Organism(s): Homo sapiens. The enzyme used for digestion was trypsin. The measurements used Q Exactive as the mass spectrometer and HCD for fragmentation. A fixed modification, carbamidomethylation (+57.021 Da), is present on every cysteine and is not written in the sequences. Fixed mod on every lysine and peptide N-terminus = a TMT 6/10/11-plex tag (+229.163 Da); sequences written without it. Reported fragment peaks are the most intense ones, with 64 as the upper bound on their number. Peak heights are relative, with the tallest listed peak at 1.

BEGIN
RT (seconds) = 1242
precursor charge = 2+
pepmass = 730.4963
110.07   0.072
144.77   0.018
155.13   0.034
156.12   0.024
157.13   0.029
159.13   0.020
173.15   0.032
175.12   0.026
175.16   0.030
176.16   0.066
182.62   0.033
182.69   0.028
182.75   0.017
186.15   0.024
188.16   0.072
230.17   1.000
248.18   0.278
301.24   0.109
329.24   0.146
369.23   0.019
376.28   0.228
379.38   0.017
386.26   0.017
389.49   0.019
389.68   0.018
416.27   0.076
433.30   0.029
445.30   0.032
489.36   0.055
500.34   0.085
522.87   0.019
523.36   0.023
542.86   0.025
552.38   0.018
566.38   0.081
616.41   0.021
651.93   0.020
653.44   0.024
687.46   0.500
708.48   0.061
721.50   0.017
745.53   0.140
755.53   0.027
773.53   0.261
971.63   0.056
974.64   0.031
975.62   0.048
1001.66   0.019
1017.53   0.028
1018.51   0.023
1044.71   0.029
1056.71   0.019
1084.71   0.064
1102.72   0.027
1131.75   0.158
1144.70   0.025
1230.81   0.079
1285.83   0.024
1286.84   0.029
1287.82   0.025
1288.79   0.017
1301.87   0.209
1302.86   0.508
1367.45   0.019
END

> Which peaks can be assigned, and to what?
230.17  intact tag
301.24  a1
329.24  b1
376.28  y1
416.27  b2
489.36  y2
522.87  y5²⁺
542.86  b6²⁺
566.38  y6²⁺
687.46  y4
721.50  p-H2O²⁺
745.53  a3
755.53  b3-H2O
773.53  b3
971.63  b5
1044.71  y5
1056.71  a6
1084.71  b6
1131.75  y6

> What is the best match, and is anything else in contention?
VSKPTLK
Confidence in the match: high

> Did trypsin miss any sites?
No missed sites.

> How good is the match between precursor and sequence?
Calculated m/z 730.4944 implies an error of +2.6 ppm.